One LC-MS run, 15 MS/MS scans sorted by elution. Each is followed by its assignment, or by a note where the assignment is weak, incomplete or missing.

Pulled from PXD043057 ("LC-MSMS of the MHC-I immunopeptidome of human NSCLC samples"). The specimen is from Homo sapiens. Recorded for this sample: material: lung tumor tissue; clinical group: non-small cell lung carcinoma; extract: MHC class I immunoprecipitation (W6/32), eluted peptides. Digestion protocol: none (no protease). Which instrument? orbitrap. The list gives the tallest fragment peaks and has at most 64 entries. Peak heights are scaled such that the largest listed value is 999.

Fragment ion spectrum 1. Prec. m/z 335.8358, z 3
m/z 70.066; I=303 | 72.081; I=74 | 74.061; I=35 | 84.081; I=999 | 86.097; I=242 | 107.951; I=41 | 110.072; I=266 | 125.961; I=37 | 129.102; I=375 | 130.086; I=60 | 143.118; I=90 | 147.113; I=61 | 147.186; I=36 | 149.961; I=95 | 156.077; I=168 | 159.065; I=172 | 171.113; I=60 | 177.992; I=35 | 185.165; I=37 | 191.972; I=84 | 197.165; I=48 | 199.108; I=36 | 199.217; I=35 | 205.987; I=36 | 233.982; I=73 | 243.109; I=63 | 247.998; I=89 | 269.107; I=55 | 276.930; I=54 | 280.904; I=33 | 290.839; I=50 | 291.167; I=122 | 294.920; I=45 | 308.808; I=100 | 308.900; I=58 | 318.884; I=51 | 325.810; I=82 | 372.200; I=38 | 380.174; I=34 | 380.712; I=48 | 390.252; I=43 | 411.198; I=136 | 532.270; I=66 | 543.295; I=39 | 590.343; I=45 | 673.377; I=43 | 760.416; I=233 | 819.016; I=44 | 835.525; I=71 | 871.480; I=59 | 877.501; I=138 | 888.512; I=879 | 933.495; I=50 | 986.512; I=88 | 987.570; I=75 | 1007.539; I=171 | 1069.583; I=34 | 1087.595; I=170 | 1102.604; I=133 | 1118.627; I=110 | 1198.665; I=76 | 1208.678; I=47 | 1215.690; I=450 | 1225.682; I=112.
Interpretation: KMHPTPASH
Estimated confidence: 90%
Alternative assignments: none found
Peak labels: 84.081 -> imm K-NH3 | 70.066 -> imm P | 110.072 -> imm H | 156.077 -> y1 | 411.198 -> y4 | 243.109 -> y2 | 199.108 -> b3++ | 74.061 -> imm T | 380.174 -> b3-NH3

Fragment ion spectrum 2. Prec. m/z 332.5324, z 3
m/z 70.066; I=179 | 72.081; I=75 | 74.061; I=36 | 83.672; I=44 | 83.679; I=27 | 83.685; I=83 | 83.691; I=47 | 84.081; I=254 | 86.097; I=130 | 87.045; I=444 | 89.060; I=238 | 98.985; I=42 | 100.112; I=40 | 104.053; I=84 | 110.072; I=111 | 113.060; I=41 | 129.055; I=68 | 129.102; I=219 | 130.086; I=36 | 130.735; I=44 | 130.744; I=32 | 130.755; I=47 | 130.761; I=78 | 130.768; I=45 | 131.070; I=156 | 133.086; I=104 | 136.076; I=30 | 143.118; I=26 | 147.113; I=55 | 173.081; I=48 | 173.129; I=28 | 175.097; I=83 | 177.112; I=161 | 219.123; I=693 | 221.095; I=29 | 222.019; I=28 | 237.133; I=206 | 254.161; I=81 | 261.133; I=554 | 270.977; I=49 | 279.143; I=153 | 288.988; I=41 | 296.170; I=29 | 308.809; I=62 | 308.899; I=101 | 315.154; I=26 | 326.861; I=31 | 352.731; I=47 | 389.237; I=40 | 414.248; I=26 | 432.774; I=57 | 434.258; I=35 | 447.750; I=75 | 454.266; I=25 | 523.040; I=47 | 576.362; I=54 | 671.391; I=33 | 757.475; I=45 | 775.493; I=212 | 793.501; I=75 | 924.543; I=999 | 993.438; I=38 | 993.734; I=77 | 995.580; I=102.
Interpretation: APRPPKKAM
Estimated confidence: 98%
Alternative assignments: none found
Peak labels: 924.543 -> y8 | 84.081 -> imm K-NH3 | 775.493 -> b7 | 70.066 -> imm P | 995.580 -> p | 104.053 -> imm M | 175.097 -> y3++ | 576.362 -> int(PRPPK) | 757.475 -> b7-H2O | 671.391 -> y6 | 221.095 -> y2 | 414.248 -> y7++ | 454.266 -> y8-NH3++

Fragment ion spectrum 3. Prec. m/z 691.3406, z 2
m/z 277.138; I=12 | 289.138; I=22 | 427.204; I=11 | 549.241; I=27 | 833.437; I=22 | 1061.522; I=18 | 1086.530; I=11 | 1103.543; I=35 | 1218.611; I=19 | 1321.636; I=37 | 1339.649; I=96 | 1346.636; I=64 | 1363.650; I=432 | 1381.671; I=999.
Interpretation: YRNDQRNRPY
Estimated confidence: 90%
Alternative assignments: none found
Peak labels: 1381.671 -> p | 1103.543 -> b8 | 549.241 -> b4 | 833.437 -> y6 | 1218.611 -> y9 | 1086.530 -> b8-NH3

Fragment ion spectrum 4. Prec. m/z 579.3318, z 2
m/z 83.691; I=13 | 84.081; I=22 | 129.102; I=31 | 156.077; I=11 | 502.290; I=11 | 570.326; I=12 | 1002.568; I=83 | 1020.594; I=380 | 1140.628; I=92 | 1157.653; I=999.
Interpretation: RTYKSPLRH
Estimated confidence: 45%
Alternative assignments: none found
Peak labels: 1157.653 -> p | 1002.568 -> b8 | 84.081 -> imm K-NH3 | 570.326 -> p-H2O++ | 156.077 -> y1

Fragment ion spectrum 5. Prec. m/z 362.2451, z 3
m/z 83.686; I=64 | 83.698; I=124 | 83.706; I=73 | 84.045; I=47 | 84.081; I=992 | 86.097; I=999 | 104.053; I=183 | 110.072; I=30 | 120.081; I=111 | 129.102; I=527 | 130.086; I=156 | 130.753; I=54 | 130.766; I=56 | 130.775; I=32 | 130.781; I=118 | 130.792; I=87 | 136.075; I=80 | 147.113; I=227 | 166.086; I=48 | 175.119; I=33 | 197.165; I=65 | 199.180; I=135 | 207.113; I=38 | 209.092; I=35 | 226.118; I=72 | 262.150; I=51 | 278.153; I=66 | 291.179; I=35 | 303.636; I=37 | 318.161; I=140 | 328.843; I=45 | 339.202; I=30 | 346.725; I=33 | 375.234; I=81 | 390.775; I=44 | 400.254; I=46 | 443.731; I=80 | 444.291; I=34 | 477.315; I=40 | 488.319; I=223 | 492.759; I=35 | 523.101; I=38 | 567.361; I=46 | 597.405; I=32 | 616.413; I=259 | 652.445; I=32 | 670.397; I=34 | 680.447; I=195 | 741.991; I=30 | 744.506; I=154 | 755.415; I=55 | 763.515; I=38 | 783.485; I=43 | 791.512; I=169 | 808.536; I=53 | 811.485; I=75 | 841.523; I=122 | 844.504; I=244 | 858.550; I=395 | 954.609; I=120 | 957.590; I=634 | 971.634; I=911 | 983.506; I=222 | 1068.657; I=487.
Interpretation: ILNKKLLSR
Estimated confidence: 99%
Alternative assignments: none found
Peak labels: 86.097 -> imm L/I | 84.081 -> imm K-NH3 | 971.634 -> y8 | 858.550 -> y7 | 616.413 -> y5 | 488.319 -> y4 | 744.506 -> y6 | 199.180 -> a2 | 841.523 -> y7-NH3 | 954.609 -> y8-NH3 | 375.234 -> y3 | 262.150 -> y2 | 477.315 -> y8-H2O++ | 175.119 -> y1 | 597.405 -> b5

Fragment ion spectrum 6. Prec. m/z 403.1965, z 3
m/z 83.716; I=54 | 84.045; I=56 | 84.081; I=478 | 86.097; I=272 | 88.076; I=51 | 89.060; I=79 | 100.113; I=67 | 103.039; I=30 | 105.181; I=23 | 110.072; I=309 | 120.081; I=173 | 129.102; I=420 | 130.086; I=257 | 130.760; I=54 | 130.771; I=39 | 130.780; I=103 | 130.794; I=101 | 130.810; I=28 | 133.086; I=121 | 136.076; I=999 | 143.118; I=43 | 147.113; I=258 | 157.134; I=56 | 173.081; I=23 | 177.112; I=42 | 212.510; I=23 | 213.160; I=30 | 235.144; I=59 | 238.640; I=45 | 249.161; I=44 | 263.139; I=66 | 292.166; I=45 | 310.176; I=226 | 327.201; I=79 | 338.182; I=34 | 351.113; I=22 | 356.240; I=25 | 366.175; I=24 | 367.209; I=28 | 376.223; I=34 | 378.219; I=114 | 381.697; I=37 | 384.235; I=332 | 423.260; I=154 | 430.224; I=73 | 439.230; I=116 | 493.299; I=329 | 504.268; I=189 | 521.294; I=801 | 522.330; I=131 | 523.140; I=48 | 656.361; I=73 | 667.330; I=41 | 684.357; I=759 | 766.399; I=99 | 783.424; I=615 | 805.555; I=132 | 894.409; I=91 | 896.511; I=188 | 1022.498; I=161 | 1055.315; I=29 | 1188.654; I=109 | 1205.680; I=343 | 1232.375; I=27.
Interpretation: no reliable match
A peptide near this m/z would explain some peaks: RLNHYVLYK (3+, m/z 402.56): 147.113 -> y1 | 310.176 -> y2 | 384.235 -> b3 | 423.260 -> y3 | 521.294 -> b4 | 522.330 -> y4 | 684.357 -> b5 | 783.424 -> b6 | 896.511 -> b7

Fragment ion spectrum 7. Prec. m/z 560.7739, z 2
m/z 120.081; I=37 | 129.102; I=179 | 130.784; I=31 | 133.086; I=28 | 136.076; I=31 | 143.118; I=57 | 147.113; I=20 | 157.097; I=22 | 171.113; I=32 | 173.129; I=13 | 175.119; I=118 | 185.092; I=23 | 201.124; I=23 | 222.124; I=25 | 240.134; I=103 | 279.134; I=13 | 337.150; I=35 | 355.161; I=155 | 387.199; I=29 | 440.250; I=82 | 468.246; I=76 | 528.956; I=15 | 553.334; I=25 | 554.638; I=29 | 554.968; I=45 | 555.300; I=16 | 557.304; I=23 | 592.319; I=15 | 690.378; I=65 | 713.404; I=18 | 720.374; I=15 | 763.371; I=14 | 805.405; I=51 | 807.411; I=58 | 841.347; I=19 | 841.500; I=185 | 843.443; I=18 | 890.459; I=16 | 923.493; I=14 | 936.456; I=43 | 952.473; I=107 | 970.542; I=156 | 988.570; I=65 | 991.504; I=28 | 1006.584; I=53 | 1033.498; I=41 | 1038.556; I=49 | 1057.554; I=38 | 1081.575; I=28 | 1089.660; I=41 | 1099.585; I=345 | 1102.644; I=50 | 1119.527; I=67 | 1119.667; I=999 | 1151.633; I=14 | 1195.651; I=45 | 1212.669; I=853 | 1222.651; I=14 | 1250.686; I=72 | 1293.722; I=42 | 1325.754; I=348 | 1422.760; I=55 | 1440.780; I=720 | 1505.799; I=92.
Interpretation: SPESQARAQF
Estimated confidence: 90%
Alternative assignments: none found
Peak labels: 807.411 -> y7 | 936.456 -> y8 | 1033.498 -> y9 | 120.081 -> imm F | 185.092 -> b2 | 157.097 -> a2 | 592.319 -> y5 | 720.374 -> y6

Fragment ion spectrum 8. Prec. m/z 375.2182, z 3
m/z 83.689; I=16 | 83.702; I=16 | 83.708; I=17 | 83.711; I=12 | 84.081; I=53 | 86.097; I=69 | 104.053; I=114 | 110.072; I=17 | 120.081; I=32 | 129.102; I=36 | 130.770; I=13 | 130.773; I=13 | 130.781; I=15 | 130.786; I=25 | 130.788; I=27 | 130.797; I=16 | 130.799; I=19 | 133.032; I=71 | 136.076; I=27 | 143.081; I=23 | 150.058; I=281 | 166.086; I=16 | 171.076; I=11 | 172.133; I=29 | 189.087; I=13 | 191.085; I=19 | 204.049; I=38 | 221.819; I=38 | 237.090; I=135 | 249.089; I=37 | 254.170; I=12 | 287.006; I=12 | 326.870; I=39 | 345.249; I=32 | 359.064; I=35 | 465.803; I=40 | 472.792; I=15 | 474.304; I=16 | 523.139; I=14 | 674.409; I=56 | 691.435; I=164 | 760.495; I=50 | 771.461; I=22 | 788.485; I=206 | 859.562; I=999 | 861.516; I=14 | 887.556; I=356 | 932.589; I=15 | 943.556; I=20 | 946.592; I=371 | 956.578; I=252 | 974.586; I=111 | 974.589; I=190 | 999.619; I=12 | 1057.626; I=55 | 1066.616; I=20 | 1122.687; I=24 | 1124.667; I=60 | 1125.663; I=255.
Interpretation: LPRRAPPVSM
Estimated confidence: 90%
Alternative assignments: none found
Peak labels: 859.562 -> a8 | 946.592 -> a9 | 887.556 -> b8 | 150.058 -> y1 | 956.578 -> b9-H2O | 788.485 -> b7 | 974.589 -> b9 | 691.435 -> b6 | 237.090 -> y2 | 104.053 -> imm M | 86.097 -> imm L/I | 674.409 -> b6-NH3 | 760.495 -> a7 | 771.461 -> b7-NH3

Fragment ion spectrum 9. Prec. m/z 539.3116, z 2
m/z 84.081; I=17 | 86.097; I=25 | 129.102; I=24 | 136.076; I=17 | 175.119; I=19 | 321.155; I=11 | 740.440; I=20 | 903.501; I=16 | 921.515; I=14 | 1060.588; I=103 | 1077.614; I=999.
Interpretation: RVNVTGIYR
Estimated confidence: 90%
Alternative assignments: none found
Peak labels: 1077.614 -> p | 86.097 -> imm L/I | 740.440 -> b7 | 175.119 -> y1 | 136.076 -> imm Y | 903.501 -> b8 | 921.515 -> y8 | 321.155 -> y2-NH3

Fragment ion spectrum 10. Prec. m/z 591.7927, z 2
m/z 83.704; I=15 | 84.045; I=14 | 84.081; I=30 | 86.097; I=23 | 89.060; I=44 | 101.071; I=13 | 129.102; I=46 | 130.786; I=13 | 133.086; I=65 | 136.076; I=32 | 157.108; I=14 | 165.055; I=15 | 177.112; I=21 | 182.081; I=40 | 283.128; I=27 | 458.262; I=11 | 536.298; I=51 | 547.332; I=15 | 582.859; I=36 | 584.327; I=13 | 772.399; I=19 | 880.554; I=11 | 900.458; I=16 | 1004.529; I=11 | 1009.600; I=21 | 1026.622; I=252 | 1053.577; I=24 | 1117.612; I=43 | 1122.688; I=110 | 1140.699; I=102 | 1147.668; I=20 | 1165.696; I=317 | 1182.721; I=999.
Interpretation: KVTEWQQTY
Estimated confidence: 90%
Alternative assignments: none found
Peak labels: 182.081 -> y1 | 136.076 -> imm Y | 84.081 -> imm K-NH3 | 283.128 -> y2 | 772.399 -> b6 | 900.458 -> b7 | 84.045 -> imm E-H2O | 101.071 -> imm Q | 458.262 -> b4

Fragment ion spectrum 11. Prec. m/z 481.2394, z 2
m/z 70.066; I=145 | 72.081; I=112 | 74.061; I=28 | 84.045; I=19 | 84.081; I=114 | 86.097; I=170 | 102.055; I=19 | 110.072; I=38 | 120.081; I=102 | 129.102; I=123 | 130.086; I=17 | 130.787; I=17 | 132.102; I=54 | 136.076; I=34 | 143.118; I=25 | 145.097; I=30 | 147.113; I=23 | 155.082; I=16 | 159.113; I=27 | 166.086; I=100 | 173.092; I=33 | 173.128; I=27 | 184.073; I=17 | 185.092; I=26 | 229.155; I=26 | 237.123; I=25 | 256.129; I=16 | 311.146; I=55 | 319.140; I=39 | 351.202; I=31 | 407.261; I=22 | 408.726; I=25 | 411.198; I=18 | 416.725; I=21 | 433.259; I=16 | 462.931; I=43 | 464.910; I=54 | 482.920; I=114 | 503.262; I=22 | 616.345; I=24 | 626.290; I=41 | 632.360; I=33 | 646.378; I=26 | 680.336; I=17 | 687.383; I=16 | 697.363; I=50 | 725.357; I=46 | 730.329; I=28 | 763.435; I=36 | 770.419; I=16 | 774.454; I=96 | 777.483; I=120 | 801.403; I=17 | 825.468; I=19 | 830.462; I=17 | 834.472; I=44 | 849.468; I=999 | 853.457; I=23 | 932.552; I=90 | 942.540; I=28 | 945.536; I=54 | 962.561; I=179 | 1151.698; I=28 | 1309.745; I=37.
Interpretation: SSHVTNVAF
Estimated confidence: 90%
Alternative assignments: none found
Peak labels: 72.081 -> imm V | 120.081 -> imm F | 166.086 -> y1 | 697.363 -> a7 | 725.357 -> b7 | 626.290 -> b6 | 110.072 -> imm H | 74.061 -> imm T | 237.123 -> y2 | 411.198 -> b4

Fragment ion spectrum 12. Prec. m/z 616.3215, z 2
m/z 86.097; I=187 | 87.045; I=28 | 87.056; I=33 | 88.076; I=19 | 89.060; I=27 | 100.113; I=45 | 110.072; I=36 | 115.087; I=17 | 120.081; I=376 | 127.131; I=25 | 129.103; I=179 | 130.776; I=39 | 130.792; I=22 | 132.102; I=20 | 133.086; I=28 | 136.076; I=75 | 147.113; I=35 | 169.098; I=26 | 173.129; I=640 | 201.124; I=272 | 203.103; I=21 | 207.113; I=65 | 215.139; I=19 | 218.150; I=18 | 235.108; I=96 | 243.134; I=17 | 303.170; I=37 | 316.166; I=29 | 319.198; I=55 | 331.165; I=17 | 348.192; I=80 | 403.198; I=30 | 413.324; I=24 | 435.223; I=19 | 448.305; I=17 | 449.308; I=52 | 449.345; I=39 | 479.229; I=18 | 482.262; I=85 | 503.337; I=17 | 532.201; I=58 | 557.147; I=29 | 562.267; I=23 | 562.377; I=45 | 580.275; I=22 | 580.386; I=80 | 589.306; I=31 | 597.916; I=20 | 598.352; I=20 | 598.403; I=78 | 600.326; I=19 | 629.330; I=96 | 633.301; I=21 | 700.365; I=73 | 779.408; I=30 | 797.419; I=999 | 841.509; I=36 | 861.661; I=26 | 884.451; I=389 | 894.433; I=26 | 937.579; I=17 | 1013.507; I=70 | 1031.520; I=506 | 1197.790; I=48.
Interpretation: SLFSPAFYTAK
Estimated confidence: 99%
Alternative assignments: none found
Peak labels: 797.419 -> y7 | 173.129 -> a2 | 1031.520 -> y9 | 884.451 -> y8 | 120.081 -> imm F | 201.124 -> b2 | 86.097 -> imm L/I | 129.103 -> y1-H2O | 235.108 -> int(FS) | 629.330 -> y5 | 482.262 -> y4 | 348.192 -> b3 | 136.076 -> imm Y | 700.365 -> y6 | 1013.507 -> y9-H2O | 207.113 -> int(FS-CO) | 319.198 -> y3 | 147.113 -> y1 | 403.198 -> int(FSPA) | 779.408 -> y7-H2O | 316.166 -> int(PAF) | 169.098 -> int(PA) | 580.275 -> int(PAFYT) | 435.223 -> b4 | 218.150 -> y2 | 479.229 -> int(PAFY)

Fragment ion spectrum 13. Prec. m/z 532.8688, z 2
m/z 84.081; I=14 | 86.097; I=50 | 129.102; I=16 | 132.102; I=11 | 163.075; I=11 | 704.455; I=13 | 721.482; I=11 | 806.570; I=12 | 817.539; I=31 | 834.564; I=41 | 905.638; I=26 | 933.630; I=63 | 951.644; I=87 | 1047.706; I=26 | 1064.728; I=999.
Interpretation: RVRPLVLVI
Estimated confidence: 65%
Alternative assignments: RVPLRVLVL 20%
Peak labels under the best match: 1064.728 -> p | 933.630 -> b8 | 86.097 -> imm L/I | 834.564 -> b7 | 817.539 -> b7-NH3 | 905.638 -> a8 | 704.455 -> b6-NH3 | 806.570 -> a7 | 132.102 -> y1 | 721.482 -> b6

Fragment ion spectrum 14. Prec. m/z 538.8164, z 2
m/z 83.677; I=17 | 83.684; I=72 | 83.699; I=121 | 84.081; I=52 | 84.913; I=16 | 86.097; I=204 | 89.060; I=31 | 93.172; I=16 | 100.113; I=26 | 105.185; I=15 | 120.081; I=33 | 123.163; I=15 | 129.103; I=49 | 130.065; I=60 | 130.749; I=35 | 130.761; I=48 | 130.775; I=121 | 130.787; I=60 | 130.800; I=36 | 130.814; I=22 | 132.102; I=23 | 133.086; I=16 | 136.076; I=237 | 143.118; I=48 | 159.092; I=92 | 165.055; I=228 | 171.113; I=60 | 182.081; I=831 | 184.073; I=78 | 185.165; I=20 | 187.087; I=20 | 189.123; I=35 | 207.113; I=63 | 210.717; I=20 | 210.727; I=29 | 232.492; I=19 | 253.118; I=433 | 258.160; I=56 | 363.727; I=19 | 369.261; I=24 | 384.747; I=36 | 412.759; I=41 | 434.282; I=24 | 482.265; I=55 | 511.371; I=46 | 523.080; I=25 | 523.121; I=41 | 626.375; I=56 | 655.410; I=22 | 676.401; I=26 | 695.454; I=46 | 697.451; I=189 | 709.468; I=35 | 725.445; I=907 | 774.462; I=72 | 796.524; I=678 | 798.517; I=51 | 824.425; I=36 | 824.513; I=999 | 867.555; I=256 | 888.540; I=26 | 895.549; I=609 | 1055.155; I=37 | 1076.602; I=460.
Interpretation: VLRGIWVAY
Estimated confidence: 95%
Alternative assignments: none found
Peak labels: 824.513 -> b7 | 725.445 -> b6 | 182.081 -> y1 | 796.524 -> a7 | 895.549 -> b8 | 253.118 -> y2 | 867.555 -> a8 | 136.076 -> imm Y | 86.097 -> imm L/I | 697.451 -> a6 | 159.092 -> imm W | 171.113 -> int(GI) | 143.118 -> int(GI-CO) | 412.759 -> b7++ | 369.261 -> b3 | 185.165 -> a2

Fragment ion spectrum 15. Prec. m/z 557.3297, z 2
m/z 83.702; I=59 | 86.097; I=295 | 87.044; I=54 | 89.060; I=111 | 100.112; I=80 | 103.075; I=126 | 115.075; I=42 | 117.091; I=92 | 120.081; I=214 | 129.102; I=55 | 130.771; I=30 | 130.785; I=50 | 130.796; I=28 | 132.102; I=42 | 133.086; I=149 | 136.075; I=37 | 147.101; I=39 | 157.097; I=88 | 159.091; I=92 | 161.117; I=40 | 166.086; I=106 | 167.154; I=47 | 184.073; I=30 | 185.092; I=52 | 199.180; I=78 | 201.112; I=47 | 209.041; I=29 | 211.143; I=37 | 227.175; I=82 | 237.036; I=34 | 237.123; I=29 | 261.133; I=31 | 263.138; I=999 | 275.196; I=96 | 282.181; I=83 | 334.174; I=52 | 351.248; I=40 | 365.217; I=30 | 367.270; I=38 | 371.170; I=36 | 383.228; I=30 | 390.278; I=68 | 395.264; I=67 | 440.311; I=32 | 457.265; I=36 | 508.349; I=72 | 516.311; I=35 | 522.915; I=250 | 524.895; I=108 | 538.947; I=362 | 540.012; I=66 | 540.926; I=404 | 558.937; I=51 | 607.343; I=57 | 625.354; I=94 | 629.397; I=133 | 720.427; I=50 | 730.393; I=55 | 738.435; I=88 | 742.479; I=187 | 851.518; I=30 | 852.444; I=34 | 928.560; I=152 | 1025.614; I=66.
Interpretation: ILIETPLAPF
Estimated confidence: 60%
Alternative assignments: LPEATLLIMI 10%
Peak labels under the best match: 263.138 -> y2 | 86.097 -> imm L/I | 120.081 -> imm F | 166.086 -> y1 | 282.181 -> int(PLA) | 227.175 -> b2 | 199.180 -> a2 | 334.174 -> y3 | 457.265 -> int(LIET) | 383.228 -> int(TPLA) | 851.518 -> b8